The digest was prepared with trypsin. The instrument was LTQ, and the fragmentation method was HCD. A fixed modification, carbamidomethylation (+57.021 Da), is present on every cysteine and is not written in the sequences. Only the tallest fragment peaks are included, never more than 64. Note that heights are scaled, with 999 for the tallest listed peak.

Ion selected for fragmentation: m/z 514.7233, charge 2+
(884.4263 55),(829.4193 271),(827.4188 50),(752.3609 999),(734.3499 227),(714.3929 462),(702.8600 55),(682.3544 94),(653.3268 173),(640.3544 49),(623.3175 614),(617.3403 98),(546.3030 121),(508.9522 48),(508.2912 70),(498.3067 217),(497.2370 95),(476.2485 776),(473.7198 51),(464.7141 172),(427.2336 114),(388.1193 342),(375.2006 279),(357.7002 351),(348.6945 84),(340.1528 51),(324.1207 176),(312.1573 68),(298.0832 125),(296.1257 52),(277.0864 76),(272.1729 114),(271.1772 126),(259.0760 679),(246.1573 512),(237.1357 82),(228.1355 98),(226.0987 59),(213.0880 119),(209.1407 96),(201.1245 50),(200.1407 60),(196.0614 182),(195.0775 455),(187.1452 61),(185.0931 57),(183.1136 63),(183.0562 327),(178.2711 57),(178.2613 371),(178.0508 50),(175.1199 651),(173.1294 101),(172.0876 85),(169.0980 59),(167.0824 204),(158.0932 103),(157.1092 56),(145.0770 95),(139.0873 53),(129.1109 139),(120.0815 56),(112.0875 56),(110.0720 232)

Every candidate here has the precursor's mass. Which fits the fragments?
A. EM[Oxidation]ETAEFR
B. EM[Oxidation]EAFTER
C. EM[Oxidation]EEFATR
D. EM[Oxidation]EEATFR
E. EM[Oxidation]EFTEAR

E, EM[Oxidation]EFTEAR. For the b and y ions, the match counts are 5 for A, 5 for B, 5 for C, 5 for D and 7 for E.

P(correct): 99%
Peak annotations: imm. R-NH3 = 112.0875; imm. F = 120.0815; y1-H2O = 157.1092; y1-NH3 = 158.0932; y1 = 175.1199; b2-CH4SO = 213.0880; y2 = 246.1573; b2-H2O = 259.0760; b2 = 277.0864; y3 = 375.2006; b3-H2O = 388.1193; y4 = 476.2485; y5 = 623.3175; y6-H2O = 734.3499; y6 = 752.3609